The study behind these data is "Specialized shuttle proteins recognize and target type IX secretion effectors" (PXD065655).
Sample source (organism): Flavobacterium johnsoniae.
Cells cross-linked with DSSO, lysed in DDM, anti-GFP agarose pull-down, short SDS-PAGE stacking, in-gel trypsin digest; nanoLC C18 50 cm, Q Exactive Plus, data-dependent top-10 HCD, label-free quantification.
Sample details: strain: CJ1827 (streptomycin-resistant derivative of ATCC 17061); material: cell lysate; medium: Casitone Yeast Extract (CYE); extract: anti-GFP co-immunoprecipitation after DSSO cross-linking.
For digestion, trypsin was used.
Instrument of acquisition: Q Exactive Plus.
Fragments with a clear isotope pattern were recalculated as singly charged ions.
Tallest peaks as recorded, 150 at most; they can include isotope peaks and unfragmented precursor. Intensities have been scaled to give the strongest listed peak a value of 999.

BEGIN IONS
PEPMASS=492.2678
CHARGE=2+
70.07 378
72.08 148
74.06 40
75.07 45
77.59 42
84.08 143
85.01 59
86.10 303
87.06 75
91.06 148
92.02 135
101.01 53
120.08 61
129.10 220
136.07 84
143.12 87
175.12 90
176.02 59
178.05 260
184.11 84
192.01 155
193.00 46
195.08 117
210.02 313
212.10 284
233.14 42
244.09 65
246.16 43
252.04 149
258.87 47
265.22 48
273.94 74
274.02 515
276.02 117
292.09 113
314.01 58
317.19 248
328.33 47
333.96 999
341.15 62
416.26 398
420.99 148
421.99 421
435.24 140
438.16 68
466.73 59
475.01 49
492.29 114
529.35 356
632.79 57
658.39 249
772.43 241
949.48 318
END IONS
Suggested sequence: NPNEIVAAR
Assignment confidence: very strong
Error: +1.5 ppm; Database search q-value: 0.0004; Neutral mass: 982.521 Da
Marked peaks:
Imm-P	70.07
Imm-V	72.08
Imm-L/I	86.10
a1	87.06
y1	175.12
a2	184.11
b2-NH3	195.08
b2	212.10
y2	246.16
y3	317.19
int PNE	341.15
y4	416.26
y8²⁺	435.24
b4-NH3	438.16
y5	529.35
y6	658.39
y7	772.43